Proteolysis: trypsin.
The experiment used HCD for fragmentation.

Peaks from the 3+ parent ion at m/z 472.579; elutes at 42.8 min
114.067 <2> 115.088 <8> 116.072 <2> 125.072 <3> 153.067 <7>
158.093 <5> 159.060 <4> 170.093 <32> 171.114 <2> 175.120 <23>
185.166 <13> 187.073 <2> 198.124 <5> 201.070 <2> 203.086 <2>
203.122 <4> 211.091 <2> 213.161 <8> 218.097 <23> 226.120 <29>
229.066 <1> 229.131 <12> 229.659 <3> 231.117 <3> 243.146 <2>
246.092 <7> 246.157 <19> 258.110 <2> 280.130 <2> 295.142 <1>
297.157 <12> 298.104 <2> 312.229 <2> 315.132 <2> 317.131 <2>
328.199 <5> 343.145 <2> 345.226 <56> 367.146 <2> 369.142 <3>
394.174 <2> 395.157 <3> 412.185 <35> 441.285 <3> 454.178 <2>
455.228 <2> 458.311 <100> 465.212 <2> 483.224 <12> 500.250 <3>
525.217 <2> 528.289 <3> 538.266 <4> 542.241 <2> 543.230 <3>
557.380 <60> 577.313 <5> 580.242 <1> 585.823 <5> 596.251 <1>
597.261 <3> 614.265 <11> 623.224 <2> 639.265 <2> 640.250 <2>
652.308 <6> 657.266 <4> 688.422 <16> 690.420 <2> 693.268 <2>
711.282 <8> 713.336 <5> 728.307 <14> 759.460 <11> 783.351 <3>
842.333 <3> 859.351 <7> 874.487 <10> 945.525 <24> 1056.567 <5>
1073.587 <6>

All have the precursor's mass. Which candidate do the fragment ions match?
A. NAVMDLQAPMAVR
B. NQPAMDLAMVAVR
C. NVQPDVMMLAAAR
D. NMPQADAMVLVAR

Chosen: D (NMPQADAMVLVAR).

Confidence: 99%
Assignments:
158.093 → y1-NH3
171.114 → VA internal
175.120 → y1
185.166 → VL-CO internal
187.073 → AD internal
198.124 → PQ-CO internal
203.086 → AM internal
203.122 → MV-CO internal
213.161 → VL internal
218.097 → a2
226.120 → PQ internal
229.066 → b2-NH3
229.131 → y2-NH3
229.659 → y4 2+
231.117 → MV internal
246.092 → b2
246.157 → y2
258.110 → ADA internal
297.157 → PQA internal
312.229 → VLV internal
315.132 → QAD internal
328.199 → y3-NH3
343.145 → b3
345.226 → y3
412.185 → PQAD internal
441.285 → y4-NH3
454.178 → b4-NH3
458.311 → y4
483.224 → PQADA internal
525.217 → b5-NH3
528.289 → y10-H2O 2+
542.241 → b5
557.380 → y5
577.313 → y11-NH3 2+
585.823 → y11 2+
614.265 → PQADAM internal
639.265 → b6-H2O
640.250 → b6-NH3
657.266 → b6
688.422 → y6
711.282 → b7-NH3
728.307 → b7
759.460 → y7
859.351 → b8
874.487 → y8
945.525 → y9
1073.587 → y10